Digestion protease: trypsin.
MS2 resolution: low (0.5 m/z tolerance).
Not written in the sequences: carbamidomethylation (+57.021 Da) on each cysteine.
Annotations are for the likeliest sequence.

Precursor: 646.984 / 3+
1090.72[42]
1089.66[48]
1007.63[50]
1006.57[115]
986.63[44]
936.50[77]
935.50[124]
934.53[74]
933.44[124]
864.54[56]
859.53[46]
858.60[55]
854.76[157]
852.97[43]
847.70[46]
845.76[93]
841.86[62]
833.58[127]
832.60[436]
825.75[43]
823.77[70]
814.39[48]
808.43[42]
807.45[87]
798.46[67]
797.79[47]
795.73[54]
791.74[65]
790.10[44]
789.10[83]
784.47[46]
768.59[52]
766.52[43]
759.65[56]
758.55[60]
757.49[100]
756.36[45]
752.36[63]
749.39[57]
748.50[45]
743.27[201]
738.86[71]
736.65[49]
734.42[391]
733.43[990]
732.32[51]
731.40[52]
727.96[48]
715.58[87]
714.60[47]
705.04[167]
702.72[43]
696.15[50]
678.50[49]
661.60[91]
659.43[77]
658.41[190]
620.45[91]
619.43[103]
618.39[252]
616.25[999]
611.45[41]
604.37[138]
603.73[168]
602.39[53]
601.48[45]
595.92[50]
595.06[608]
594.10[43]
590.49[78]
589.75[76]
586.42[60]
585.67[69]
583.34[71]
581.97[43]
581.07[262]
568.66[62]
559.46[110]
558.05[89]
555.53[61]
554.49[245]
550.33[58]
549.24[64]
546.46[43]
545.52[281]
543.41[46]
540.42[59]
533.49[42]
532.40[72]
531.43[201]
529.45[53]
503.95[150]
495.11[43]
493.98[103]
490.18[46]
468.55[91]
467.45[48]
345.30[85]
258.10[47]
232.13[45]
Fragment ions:
* 232.13 = y2 +RG
* 345.30 = y3 +L
* 531.43 = y4 +W
* 618.39 = y5 +S
* 733.43 = y6 +D
* 832.60 = y7 +V
* 933.44 = y8 +T
* 467.45 = y8^2+
* 807.45 = b6
* 864.54 = b7 +G
* 935.50 = b8 +A
* 468.55 = b8^2+
* 1006.57 = b9 +A
* 503.95 = b9^2+
* 554.49 = b10^2+ +T
* 603.73 = b11^2+ +V
* 661.60 = b12^2+ +D
* 705.04 = b13^2+ +S
* 854.76 = b15^2+ +WL
* 493.98 = y9-H2O^2+
* 558.05 = y11-H2O^2+
* 545.52 = b10-H2O^2+
* 595.06 = b11-H2O^2+
* 789.10 = b14-H2O^2+
* 532.40 = y4 13C
* 619.43 = y5 13C
* 734.42 = y6 13C
* 808.43 = b6 13C
* 833.58 = y7 13C
* 936.50 = b8 13C
* 1007.63 = b9 13C
Sequence: AWKEQ[Deamidated]YGAATVDSWLRG 0.95
Modified residues: deamidation on Q5; Backbone bonds with an ion: 10 of 16; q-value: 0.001; Order taken from the database: A1-Y6, R16-G17